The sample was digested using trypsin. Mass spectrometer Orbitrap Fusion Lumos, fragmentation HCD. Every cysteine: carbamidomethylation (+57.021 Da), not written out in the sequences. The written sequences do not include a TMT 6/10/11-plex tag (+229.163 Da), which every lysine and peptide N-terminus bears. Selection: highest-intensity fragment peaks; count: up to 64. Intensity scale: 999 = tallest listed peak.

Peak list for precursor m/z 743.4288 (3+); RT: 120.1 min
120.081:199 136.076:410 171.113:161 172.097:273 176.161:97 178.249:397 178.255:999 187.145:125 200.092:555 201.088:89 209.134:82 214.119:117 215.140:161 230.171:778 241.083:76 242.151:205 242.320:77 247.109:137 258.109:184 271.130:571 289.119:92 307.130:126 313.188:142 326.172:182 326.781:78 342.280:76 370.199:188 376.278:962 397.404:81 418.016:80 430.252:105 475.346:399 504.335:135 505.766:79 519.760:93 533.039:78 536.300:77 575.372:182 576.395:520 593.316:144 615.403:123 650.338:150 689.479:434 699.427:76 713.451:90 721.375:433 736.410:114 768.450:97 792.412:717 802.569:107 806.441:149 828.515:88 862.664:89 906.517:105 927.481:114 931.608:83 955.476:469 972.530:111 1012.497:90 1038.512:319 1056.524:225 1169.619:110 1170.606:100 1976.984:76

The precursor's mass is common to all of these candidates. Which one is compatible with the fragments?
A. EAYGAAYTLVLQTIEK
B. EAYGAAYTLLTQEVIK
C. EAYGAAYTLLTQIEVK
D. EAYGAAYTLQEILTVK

D - EAYGAAYTLQEILTVK. Compare the matched b and y ions: 9 for A, 9 for B, 10 for C and 14 for D.

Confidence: 0.99
Peak labels:
* 376.278 = y1
* 475.346 = y2
* 576.395 = y3
* 689.479 = y4
* 802.569 = y5
* 931.608 = y6
* 430.252 = b2
* 593.316 = b3
* 650.338 = b4
* 721.375 = b5
* 792.412 = b6
* 955.476 = b7
* 1056.524 = b8
* 1169.619 = b9
* 1038.512 = b8-H2O
* 927.481 = a7
* 136.076 = Y immonium
* 230.171 = tag ion